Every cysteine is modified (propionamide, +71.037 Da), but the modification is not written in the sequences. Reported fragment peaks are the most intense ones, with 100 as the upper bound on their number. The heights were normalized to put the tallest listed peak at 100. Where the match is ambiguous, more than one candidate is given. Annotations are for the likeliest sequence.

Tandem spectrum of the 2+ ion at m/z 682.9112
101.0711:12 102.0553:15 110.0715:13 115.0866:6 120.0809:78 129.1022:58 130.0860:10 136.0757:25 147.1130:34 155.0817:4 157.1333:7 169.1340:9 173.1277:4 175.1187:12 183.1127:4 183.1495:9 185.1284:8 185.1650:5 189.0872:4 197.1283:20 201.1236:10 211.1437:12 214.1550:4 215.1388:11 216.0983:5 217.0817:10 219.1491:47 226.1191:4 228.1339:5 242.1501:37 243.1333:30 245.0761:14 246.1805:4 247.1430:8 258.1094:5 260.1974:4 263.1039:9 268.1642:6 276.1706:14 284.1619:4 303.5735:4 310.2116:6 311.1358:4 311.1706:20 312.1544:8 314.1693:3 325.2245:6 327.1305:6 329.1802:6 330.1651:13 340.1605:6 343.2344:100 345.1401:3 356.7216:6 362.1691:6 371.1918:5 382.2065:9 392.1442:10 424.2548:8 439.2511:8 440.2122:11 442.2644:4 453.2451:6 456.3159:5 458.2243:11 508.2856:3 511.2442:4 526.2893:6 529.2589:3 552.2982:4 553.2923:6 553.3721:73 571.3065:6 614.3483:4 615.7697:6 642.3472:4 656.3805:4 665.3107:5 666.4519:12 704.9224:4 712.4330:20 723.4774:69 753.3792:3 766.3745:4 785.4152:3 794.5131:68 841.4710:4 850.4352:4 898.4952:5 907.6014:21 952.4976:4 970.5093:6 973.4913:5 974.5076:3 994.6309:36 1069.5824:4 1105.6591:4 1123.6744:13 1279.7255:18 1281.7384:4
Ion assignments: 147.1130 = y1 +K, 246.1805 = y2 +V, 343.2344 = y3 +P, 456.3159 = y4 +L, 553.3721 = y5 +P, 666.4519 = y6 +L, 723.4774 = y7 +G, 794.5131 = y8 +A, 907.6014 = y9 +L, 994.6309 = y10 +S, 1123.6744 = y11 +E, 242.1501 = b3 +GAL, 371.1918 = b4 +E, 458.2243 = b5 +S, 571.3065 = b6 +L, 642.3472 = b7 +A, 129.1022 = y1-H2O, 130.0860 = y1-NH3, 325.2245 = y3-H2O, 1105.6591 = y11-H2O, 440.2122 = b5-H2O, 553.2923 = b6-H2O, 101.0711 = a2, 214.1550 = a3, 614.3483 = a7, 157.1333 = int AL-CO, 169.1340 = int PV-CO, 173.1277 = int SL-CO, 183.1127 = int SL-H2O, 183.1495 = int LP-CO, 185.1284 = int AL, 189.0872 = int ES-CO, 197.1283 = int PV, 201.1236 = int SL, 211.1437 = int LP, 215.1388 = int LE-CO, 217.0817 = int ES, 243.1333 = int LE, 268.1642 = int GLP, 310.2116 = int LPV, 312.1544 = int LES-H2O, 314.1693 = int ALE, 329.1802 = int SLAG, 330.1651 = int LES, 102.0553 = immonium E
Call: GALESLAGLPLPVK
How sure: secure
Mods: none; Mass error: +0.3 ppm; Share of listed intensity explained: 62%; Backbone bonds with an ion: 11 of 13; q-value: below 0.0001; Observed mass: 1363.808 Da; Residues the ladder does not order: G1-L3
Likely also present: VFDEFKPLVEEPQNLIK (3+, m/z 682.37): 247.1430 = b2, 260.1974 = y2, 362.1691 = b3, 712.4330 = y6, 766.3745 = b6, 1069.5824 = y9, 1279.7255 = y11

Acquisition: The sample material stems from Bos taurus. Conditions of this sample: strain: German Holstein; material: kidney cortex and medulla; medium: total mixed ration, 15% crude protein. Digest: trypsin. Note that the instrument was Q Exactive HF.